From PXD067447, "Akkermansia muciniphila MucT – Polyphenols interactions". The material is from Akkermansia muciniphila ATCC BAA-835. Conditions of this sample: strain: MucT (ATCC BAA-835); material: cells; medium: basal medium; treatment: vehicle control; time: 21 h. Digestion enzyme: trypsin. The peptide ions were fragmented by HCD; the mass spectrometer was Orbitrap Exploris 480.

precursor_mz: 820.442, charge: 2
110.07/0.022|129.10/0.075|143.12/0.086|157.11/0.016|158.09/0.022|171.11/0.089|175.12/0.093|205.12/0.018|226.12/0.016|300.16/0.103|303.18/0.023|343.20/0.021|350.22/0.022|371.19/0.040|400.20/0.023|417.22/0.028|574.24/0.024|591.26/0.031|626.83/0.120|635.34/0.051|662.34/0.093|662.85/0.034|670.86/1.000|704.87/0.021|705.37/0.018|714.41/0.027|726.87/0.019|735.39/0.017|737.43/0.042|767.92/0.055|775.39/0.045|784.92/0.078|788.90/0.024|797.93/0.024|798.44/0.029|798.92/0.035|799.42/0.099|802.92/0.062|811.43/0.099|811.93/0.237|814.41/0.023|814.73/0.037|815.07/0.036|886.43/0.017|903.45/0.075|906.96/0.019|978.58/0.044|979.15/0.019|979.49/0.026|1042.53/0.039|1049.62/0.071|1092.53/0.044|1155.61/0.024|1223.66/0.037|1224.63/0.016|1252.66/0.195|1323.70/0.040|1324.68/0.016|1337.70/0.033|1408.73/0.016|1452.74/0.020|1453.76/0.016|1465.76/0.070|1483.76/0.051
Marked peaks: 143.12 = a2 | 157.11 = y1-H2O | 158.09 = y1-NH3 | 171.11 = b2 | 175.12 = y1 | 300.16 = b3 | 303.18 = y3 | 343.20 = a4 | 371.19 = b4 | 400.20 = y4-NH3 | 417.22 = y4 | 574.24 = y5-NH3 | 591.26 = y5 | 626.83 = y11-NH3++ | 635.34 = y11++ | 662.34 = y12-NH3++ | 670.86 = y12++ | 704.87 = b13++ | 726.87 = y13-NH3++ | 735.39 = y13++ | 737.43 = b7 | 775.39 = y7 | 784.92 = y14++ | 811.43 = parent-H2O++ | 811.93 = parent-NH3++ | 886.43 = y8-NH3 | 903.45 = y8 | 978.58 = b9 | 1042.53 = y9-NH3 | 1049.62 = b10 | 1155.61 = y10-NH3 | 1223.66 = b11 | 1252.66 = y11-NH3 | 1323.70 = y12-NH3 | 1337.70 = b12 | 1408.73 = b13 | 1452.74 = y13-NH3 | 1465.76 = b14
Top candidate: AVEAPLRQLAC[Propionamide]NAGR
How sure: fairly high
Mods: propionamide on C11
Molecular formula: C68H118N24O21S
Calculated mass: 1638.8624 Da
Bond coverage: 12 of 14
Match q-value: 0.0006
Measured neutral mass: 1638.869 Da
Residues whose order the peaks leave open: P5-R7